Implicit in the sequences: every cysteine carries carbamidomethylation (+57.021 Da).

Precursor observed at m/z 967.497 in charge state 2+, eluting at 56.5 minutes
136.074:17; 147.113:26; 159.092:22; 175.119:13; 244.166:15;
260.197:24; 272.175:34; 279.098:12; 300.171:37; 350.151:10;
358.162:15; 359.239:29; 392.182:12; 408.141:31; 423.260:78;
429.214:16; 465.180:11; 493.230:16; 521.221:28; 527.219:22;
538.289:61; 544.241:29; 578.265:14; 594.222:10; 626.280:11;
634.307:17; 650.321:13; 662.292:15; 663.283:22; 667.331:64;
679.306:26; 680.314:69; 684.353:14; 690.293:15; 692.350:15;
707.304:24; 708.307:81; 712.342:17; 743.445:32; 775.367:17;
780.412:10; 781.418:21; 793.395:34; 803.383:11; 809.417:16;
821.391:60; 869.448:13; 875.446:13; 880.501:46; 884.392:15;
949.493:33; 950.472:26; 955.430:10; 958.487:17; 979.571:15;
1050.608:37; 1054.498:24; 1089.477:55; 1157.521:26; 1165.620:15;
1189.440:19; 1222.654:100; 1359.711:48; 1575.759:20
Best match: ALDQFHGDAVHGLVDALR 99%
PTMs: none
Explained intensity: 27%
Backbone bonds with an ion: 9 of 17
Protein: Mannose-1-phosphate guanyltransferase (SMACR_08304, A0A8S8ZQ17)
Taxon: Sordaria macrospora
Order not shown by the fragments: A1-L2, D3-F5, G7-D8, G12-D15, A16-L17
Fragment ions: y12+ 1222.65 | y13+ 1359.71 | y8+ 880.50 | y10+ 1050.61 | y7+ 743.45 | y3+ 359.24 | b10+ 1054.50 | b15+ 1575.76 | b6+ 712.34 | precursor-H2O++ 958.49 | y15-NH3++ 809.42 | y9+ 979.57 | b8+ 884.39 | a6+ 684.35 | y16++ 875.45 | y1+ 175.12 | b9+ 955.43

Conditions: Source organism: Sordaria macrospora. Mycelium ground in liquid nitrogen, buffer extraction, ethanol precipitation, trypsin or GluC digestion; fractionated peptides on Ultimate 3000 nanoLC with Q Exactive HF, or unfractionated on Orbitrap Fusion Lumos for label-free quantification and PRM; PEAKS searches. Sample conditions: strain: R19027 (wild type); genotype: wild type; genome: PRJNA391581; material: mycelium; time: 7 days; medium: BMM liquid medium; method: trypsin digestion, pH 8. Digestion protease: trypsin.